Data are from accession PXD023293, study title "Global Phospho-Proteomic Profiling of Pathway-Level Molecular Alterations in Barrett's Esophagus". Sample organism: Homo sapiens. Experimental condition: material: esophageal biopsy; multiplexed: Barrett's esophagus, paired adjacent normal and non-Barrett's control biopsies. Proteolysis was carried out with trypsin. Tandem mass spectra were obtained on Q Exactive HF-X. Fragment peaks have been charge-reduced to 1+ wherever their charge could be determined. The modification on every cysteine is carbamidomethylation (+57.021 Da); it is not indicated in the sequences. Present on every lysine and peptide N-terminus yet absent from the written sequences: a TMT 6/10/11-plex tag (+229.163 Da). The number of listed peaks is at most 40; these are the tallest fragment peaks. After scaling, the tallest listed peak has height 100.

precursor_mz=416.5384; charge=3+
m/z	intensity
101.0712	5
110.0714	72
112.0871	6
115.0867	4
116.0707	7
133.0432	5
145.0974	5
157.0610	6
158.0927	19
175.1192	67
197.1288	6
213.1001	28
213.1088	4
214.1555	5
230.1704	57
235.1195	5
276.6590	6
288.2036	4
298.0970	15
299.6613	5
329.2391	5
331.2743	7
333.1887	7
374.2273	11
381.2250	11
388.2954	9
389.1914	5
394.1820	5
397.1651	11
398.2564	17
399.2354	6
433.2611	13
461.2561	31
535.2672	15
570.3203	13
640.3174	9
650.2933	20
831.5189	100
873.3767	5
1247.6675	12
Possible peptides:
1) SGSHDCSIR (confidence 50%)
2) SGSHDCSLR (confidence 50%)
I/L variants: identical fragment masses.
Labelled peaks (first sequence): H immonium 110.0714; R-NH3 immonium 112.0871; C(cam) immonium 133.0432; y1-NH3 158.0927; y1 175.1192; whole tag 230.1704; y2 288.2036; b4²⁺ 299.6613; b2 374.2273; y6²⁺ 394.1820; a3 433.2611; b3 461.2561; y4 535.2672; y5 650.2933; b6 873.3767